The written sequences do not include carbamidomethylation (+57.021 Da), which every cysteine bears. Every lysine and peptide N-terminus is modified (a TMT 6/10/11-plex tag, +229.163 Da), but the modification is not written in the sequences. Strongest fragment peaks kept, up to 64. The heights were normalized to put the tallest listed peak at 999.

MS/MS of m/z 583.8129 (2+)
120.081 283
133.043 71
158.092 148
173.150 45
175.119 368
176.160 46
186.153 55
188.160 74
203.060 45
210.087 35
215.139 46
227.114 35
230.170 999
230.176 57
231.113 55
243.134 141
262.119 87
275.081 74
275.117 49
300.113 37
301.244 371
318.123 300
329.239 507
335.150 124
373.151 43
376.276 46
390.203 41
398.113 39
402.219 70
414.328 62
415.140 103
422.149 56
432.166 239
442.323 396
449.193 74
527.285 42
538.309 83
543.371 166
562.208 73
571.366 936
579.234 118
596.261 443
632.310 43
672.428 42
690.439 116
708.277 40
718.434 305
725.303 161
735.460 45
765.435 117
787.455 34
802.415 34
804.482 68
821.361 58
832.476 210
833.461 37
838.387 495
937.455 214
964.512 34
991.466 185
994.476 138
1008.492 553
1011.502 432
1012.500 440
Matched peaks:
120.081	F immonium
133.043	C(cam) immonium
158.092	y1-NH3
175.119	y1
215.139	internal LE-CO
230.170	whole tag
243.134	internal LE
262.119	internal FN
275.081	internal NC
301.244	a1
318.123	y2-NH3
329.239	b1
335.150	y2
390.203	internal LEF
414.328	a2
422.149	internal FNC
432.166	y3-NH3
442.323	b2
449.193	y3
543.371	a3
571.366	b3
579.234	y4-NH3
596.261	y4
690.439	a4
708.277	y5-NH3
718.434	b4
725.303	y5
804.482	a5
821.361	y6-NH3
832.476	b5
838.387	y6
Best match: VLEFNCR
Assignment confidence: 99%
Competing matches: nothing close
Calculated monoisotopic mass: 1165.6117 Da | Intensity explained: 69% | Cleavages seen: 6 of 6 | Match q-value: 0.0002 | Species: Rattus norvegicus

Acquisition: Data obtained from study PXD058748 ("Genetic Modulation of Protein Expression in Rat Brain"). The sample was obtained from Rattus norvegicus. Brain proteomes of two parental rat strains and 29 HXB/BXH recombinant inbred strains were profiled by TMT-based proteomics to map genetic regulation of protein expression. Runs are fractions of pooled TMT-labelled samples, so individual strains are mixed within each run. The sample: material: whole brain. The protein sample was treated with trypsin for digestion. Data were collected with HCD fragmentation on Orbitrap Fusion.